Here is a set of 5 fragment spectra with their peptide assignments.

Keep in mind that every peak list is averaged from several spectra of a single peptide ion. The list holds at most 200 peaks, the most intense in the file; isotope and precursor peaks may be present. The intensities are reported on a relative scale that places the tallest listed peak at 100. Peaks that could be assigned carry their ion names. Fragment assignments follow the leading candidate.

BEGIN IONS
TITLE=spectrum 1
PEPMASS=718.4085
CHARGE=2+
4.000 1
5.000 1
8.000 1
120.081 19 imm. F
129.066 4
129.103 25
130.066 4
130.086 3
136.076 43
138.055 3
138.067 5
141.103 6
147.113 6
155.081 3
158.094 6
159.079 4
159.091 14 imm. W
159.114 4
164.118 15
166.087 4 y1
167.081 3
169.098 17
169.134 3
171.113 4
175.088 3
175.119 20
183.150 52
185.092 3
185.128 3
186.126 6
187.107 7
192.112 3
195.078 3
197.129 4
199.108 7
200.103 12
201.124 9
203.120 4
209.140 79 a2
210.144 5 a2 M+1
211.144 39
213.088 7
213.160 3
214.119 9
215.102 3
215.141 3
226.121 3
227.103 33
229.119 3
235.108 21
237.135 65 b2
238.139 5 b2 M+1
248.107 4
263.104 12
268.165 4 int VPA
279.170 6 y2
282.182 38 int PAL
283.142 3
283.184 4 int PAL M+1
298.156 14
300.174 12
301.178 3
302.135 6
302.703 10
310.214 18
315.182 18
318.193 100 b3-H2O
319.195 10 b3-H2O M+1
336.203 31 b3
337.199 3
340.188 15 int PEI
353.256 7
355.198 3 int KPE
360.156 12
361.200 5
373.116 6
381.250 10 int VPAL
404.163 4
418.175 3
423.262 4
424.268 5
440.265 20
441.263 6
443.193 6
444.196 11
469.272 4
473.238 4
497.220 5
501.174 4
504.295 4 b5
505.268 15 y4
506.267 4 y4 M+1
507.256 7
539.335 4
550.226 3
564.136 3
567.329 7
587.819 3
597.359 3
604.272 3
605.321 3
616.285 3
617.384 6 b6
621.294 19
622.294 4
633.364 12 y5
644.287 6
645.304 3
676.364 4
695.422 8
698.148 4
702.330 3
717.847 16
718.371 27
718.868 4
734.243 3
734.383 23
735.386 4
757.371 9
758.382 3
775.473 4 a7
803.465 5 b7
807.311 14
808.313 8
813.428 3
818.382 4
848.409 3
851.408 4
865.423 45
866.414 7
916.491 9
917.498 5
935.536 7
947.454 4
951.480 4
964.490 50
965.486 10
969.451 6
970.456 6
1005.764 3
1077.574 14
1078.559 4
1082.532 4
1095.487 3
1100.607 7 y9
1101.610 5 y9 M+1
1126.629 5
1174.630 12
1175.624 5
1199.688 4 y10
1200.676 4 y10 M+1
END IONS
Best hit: HVVPALWKPEIF [99%]
Modified residues: none

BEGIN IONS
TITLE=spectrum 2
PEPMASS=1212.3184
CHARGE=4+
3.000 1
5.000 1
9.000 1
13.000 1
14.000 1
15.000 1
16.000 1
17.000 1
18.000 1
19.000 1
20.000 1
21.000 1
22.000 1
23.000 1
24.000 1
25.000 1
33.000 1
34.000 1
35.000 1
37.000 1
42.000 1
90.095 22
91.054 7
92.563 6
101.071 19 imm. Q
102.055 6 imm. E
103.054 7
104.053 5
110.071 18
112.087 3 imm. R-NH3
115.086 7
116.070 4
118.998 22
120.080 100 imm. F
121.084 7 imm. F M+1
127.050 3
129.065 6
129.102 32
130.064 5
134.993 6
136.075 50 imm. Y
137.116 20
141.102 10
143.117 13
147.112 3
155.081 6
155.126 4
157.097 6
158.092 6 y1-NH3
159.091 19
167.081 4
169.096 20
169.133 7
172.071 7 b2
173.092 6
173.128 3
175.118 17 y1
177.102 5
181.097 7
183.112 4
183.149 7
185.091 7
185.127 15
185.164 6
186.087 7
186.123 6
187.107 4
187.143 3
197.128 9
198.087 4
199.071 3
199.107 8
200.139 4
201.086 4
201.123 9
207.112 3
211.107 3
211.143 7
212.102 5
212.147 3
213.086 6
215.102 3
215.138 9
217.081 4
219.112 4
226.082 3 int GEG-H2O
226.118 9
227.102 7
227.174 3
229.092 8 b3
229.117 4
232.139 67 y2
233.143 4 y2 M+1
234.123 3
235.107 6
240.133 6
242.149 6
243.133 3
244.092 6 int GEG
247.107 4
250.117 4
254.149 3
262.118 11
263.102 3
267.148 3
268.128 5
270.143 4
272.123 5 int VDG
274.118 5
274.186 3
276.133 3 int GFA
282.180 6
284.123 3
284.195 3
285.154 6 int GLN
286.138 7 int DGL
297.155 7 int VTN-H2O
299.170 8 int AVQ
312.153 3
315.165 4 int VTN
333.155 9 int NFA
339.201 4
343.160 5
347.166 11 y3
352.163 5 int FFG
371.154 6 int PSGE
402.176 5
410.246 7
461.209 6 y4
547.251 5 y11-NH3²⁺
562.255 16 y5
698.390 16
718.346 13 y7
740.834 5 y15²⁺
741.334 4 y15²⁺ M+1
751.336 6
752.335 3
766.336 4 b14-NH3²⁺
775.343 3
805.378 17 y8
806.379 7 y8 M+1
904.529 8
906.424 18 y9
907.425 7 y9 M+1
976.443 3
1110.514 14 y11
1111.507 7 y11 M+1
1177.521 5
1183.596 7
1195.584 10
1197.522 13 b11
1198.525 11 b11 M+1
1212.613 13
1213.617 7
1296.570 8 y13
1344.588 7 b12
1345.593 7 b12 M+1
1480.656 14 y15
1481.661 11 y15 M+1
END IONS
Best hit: GNGFATYRNTDFFGLVDGLNFAVQYQGKNGNPSGEGFTSGVTNN[+0.9840]GR [90%]
Modified residues: deamidation on N44 | From protein: Outer membrane porin C (ompC, P06996)

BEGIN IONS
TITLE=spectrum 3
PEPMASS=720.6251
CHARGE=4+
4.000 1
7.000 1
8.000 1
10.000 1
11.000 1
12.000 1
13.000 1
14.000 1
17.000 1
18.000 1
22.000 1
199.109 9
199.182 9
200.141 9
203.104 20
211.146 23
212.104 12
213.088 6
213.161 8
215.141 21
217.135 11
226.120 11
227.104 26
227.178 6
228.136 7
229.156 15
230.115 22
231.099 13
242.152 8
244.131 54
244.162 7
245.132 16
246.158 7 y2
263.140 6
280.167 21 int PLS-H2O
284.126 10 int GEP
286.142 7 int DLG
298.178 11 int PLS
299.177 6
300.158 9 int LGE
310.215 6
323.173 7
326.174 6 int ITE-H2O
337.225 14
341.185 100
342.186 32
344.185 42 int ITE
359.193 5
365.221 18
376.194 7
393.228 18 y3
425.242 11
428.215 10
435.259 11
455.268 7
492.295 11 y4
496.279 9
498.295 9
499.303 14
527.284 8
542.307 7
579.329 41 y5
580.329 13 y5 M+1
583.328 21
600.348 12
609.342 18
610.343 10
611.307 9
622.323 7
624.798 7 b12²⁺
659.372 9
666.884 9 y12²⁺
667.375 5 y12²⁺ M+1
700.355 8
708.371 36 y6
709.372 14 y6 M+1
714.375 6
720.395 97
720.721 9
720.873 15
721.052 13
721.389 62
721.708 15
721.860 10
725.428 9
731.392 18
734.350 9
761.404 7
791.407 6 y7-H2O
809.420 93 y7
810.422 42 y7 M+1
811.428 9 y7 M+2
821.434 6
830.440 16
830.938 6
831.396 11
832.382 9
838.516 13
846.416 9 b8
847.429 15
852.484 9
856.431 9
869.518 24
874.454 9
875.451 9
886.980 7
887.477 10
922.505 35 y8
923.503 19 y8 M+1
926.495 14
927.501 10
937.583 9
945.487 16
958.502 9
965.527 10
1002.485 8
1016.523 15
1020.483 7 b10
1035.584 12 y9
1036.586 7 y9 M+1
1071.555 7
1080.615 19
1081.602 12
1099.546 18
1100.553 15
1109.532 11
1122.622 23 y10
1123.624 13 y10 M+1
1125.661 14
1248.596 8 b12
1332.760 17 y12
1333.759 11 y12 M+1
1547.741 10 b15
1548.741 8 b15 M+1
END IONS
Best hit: GTGKWTSQSSLDLGEPLSLITESVFAR [99%]
Modified residues: none

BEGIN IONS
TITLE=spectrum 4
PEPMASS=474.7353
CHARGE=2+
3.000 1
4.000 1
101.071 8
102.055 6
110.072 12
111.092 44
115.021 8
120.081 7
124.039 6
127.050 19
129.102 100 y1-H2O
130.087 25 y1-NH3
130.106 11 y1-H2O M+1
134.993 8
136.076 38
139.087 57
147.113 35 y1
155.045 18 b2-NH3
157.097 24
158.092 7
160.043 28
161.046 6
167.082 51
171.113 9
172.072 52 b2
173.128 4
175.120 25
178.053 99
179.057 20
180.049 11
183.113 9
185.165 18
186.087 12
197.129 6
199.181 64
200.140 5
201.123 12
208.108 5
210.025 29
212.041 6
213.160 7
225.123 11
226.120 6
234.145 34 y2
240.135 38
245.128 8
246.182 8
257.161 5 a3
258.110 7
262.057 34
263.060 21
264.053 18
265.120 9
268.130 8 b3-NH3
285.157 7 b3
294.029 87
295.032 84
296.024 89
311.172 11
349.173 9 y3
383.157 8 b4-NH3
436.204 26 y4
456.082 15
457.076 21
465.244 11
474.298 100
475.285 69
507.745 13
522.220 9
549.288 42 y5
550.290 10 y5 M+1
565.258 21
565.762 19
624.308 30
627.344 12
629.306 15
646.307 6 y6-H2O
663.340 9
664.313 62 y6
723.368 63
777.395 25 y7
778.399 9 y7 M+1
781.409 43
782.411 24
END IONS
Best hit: GNIDLSDSK [99%]
Modified residues: none

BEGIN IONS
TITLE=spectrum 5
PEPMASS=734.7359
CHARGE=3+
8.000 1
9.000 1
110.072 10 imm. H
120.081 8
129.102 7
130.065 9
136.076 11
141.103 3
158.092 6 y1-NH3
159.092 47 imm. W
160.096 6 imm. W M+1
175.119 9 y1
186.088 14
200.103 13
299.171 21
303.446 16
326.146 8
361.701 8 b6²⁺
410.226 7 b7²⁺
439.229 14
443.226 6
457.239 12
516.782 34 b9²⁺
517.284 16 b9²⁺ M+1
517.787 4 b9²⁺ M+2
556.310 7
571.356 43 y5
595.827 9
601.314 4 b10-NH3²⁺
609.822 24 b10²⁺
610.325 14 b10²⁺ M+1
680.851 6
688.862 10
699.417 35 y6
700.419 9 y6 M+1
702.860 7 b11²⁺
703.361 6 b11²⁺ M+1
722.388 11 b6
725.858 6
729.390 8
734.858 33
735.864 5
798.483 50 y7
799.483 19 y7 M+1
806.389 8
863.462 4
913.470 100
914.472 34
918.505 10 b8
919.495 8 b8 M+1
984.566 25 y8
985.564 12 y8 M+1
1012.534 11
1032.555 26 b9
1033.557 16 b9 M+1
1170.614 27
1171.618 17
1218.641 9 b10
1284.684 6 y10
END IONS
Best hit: HSVRELPVNWWVQPSVIR [99%]
Modified residues: none

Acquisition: The sample was sourced from Escherichia coli. Fragmentation mode: HCD.